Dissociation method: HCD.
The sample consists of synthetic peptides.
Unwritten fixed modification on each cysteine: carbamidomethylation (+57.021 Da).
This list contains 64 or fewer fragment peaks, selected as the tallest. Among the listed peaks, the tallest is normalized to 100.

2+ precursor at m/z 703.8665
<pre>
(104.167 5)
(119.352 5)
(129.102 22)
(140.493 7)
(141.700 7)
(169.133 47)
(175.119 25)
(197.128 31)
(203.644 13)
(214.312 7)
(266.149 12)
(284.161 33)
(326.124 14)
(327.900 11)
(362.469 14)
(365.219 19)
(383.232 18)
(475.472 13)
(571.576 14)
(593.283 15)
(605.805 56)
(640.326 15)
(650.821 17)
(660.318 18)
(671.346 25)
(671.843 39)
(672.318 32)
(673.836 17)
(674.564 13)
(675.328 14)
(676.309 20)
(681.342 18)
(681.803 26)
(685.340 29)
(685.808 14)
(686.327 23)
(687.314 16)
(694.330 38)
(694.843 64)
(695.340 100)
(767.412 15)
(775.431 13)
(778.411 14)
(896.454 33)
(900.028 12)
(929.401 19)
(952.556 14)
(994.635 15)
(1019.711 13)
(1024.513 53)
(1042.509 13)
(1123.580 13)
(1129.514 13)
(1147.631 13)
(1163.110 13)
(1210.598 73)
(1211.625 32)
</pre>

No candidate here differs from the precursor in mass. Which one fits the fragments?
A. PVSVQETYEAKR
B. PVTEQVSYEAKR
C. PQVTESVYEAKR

Answer: A

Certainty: 99%
Peak identities:
mz,ion
175.119,y(1) +R
767.412,y(6)
896.454,y(7) +E
1024.513,y(8) +Q
1123.580,y(9) +V
1210.598,y(10) +S
605.805,y(10)(2+)
197.128,b(2) +PV
284.161,b(3) +S
383.232,b(4) +V
640.326,b(6) +QE
266.149,b(3)-H2O
365.219,b(4)-H2O
169.133,a(2)
695.340,p-NH3(2+)